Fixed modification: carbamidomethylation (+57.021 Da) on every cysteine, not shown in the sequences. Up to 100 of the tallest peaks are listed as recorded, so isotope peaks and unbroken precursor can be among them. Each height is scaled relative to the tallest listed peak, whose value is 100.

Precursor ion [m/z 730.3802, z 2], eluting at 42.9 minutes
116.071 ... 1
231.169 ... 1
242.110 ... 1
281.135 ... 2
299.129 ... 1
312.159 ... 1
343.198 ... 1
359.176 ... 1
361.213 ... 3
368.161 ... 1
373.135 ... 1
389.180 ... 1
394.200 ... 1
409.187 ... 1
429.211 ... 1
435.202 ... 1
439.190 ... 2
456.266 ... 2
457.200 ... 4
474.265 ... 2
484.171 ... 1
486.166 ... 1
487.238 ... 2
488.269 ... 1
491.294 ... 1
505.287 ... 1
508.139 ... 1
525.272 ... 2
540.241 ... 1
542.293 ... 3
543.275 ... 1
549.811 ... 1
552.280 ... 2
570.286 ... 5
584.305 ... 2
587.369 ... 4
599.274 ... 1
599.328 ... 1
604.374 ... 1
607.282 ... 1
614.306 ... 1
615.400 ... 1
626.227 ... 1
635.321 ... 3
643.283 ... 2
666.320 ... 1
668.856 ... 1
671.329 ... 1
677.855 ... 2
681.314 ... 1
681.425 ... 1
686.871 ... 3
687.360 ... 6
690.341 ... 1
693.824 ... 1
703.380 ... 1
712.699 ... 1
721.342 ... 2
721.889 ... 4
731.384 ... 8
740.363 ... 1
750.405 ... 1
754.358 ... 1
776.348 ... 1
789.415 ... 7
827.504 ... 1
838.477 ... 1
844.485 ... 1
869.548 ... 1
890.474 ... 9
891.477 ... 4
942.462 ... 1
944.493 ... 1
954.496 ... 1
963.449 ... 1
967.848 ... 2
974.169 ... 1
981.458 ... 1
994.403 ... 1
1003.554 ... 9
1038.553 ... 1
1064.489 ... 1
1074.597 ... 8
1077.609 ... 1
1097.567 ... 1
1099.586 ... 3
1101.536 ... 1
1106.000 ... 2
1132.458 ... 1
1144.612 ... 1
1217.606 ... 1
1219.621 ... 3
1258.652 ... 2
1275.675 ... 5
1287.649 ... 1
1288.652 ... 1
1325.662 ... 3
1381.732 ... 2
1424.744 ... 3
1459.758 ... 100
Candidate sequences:
- SPGGSALTSDLIWR, 0.99
Chemical formula: C64H102N18O21 | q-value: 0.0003 | Neutral mass: 1458.746 Da
Ion assignments:
ion	m/z
y4	587.369
y6	789.415
y7	890.474
y8	1003.554
y9	1074.597
y12	1275.675
y13++	686.871
b3	242.110
b4	299.129
b6	457.200
b7	570.286
b8	671.329
y10-NH3	1144.612
y12-NH3	1258.652
y13-H2O++	677.855
b5-H2O	368.161
b6-H2O	439.190
b7-H2O	552.280
b9-H2O	740.363
a6	429.211
a7	542.293
precursor	1459.758
y7 isotope	891.477

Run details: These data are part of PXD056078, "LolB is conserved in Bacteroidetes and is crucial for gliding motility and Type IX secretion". The biological material was derived from Flavobacterium johnsoniae. Protease for the digest: trypsin. The measurements were made on timsTOF Pro.